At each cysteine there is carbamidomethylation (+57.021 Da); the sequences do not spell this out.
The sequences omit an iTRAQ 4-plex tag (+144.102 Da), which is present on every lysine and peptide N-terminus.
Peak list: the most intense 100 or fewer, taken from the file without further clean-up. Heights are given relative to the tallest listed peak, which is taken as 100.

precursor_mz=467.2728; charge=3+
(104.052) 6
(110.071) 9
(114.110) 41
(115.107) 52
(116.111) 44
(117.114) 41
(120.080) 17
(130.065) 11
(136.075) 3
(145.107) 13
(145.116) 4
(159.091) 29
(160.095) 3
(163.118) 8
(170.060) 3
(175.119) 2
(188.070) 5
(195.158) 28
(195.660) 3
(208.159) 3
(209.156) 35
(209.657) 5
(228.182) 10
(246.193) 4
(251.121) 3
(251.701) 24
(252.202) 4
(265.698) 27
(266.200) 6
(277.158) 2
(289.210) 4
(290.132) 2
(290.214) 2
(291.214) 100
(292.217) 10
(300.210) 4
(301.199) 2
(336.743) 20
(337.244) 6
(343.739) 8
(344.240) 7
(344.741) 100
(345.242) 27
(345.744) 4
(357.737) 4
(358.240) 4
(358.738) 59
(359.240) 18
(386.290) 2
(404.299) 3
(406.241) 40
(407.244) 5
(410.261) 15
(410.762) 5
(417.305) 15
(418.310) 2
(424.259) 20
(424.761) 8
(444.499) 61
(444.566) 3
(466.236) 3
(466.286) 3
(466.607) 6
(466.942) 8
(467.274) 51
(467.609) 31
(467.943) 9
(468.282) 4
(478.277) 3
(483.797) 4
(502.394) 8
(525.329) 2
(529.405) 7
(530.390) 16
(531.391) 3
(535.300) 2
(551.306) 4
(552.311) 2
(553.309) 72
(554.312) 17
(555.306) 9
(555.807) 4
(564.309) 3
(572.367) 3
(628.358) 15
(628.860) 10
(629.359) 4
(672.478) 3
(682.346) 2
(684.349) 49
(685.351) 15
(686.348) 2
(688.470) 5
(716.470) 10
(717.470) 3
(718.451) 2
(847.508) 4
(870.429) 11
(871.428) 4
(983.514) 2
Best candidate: KIWMFDK
Estimated confidence: 0.99
PTMs: only the fixed ones
Molecular formula: C59[13C]9H106N13[15N]3O13S
Theoretical neutral mass: 1398.8059 Da
Cleavages seen: 6 of 6
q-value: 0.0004
Protein's organism: Homo sapiens
Neutral mass: 1398.797 Da
Order taken from the database: none
Assignments: 104.052 immonium M; 114.110 reporter ion; 115.107 reporter ion; 116.111 reporter ion; 117.114 reporter ion; 120.080 immonium F; 159.091 immonium W; 160.095 immonium W M+1; 209.156 b(1)^2+; 209.657 b(1)^2+ M+1; 265.698 b(2)^2+; 266.200 b(2)^2+ M+1; 277.158 y(3)^2+; 291.214 y(1); 292.217 y(1) M+1; 358.738 b(3)^2+; 359.240 b(3)^2+ M+1; 406.241 y(2); 407.244 y(2) M+1; 417.305 b(1); 418.310 b(1) M+1; 424.259 b(4)^2+; 424.761 b(4)^2+ M+1; 467.274 prec^3+; 467.609 prec^3+ M+1; 467.943 prec^3+ M+2; 468.282 prec^3+ M+3; 502.394 a(2); 530.390 b(2); 531.391 b(2) M+1; 535.300 y(3)-18; 553.309 y(3); 554.312 y(3) M+1; 555.306 b(6)^2+; 555.807 b(6)^2+ M+1; 684.349 y(4); 685.351 y(4) M+1; 686.348 y(4) M+2; 688.470 a(3); 716.470 b(3); 717.470 b(3) M+1; 847.508 b(4); 870.429 y(5); 871.428 y(5) M+1; 983.514 y(6)

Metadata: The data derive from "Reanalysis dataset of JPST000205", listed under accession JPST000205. The material is from Homo sapiens. Digestion was done with trypsin. The mass spectrometer was LTQ Orbitrap Velos.